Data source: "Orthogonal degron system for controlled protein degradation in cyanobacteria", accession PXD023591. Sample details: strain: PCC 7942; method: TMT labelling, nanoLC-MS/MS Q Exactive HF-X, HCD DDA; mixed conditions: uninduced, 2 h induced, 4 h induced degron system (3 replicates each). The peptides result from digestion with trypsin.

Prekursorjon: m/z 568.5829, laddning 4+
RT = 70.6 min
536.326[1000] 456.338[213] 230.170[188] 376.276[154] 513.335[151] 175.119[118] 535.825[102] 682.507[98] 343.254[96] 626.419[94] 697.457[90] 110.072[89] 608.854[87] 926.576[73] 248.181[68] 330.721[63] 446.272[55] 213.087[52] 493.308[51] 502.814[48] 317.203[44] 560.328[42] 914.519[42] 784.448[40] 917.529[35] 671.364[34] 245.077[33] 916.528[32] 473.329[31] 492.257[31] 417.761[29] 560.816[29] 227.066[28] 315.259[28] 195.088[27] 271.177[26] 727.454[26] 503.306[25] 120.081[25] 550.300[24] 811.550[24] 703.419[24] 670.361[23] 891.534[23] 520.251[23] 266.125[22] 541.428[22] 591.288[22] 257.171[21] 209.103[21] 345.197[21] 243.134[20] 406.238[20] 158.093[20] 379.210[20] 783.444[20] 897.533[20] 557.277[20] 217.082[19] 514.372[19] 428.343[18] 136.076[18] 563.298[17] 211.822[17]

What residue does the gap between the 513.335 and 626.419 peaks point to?
The gap amounts to 113.084; the matching residue is leucine or isoleucine (L/I) at residue mass 113.084.

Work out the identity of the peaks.
y1+ (376.276), y2+ (513.335), y2++ (257.171), y3+ (626.419), y4+ (697.457), y5++ (417.761), y6+ (891.534), y6++ (446.272), y7++ (502.814), y8++ (560.328), y9++ (608.854), y9+++ (406.238), b1+ (343.254), b2+ (456.338), b4+ (682.507), b5+ (811.550), b6+ (926.576), a1+ (315.259), a2+ (428.343), a3+ (541.428), int(GHA) (266.125), int(LGHA) (379.210), int(PDLGH) (520.251), int(PDLGHA) (591.288), immonium H (110.072), cleaved tag (230.170)

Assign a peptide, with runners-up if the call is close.
(tmt)-LLLLEDEPDLGHALHK(tmt) (0.99)

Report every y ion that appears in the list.
y1, y2, y3, y4, y5, y6, y7, y8 and y9.

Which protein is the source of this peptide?
ANL23 (Synpcc7942_B2647, Q8KUV6), residues 3 to 18 (shared; other genes: 1).